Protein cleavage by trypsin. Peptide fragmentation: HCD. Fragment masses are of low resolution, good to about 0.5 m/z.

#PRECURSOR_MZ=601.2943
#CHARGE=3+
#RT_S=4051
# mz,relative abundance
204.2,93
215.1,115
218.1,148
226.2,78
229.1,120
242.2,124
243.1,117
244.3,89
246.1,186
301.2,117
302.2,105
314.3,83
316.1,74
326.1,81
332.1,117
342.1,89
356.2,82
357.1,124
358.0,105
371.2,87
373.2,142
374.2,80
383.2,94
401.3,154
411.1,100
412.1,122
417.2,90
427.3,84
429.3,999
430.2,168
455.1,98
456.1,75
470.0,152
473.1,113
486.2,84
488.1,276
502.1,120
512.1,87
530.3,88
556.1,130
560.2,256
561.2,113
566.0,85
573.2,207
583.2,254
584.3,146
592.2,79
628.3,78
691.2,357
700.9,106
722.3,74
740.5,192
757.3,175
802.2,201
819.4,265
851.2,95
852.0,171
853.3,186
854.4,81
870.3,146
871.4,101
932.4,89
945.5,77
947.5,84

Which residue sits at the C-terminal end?
K (lysine).

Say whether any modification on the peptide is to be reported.
Modifications to report: none.

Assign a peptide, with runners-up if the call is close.
NMGPLDELLQMMPGAGK
Confidence: confident

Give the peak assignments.
m/z 429.3: y5
m/z 691.2: y7
m/z 819.4: y8
m/z 560.2: y6
m/z 246.1: b2
m/z 757.3: b7
m/z 430.2: y5 isotope
m/z 218.1: a2
m/z 870.3: b8
m/z 412.1: y5-17
m/z 332.1: y4
m/z 561.2: y6 isotope
m/z 871.4: b8 isotope
m/z 411.1: y5-18
m/z 204.2: y2
m/z 932.4: y9
m/z 628.3: b6

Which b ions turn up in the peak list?
b2, b6, b7 and b8.

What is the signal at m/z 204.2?
m/z 204.2 = y2; the last 2 residues (GK), charge 1+.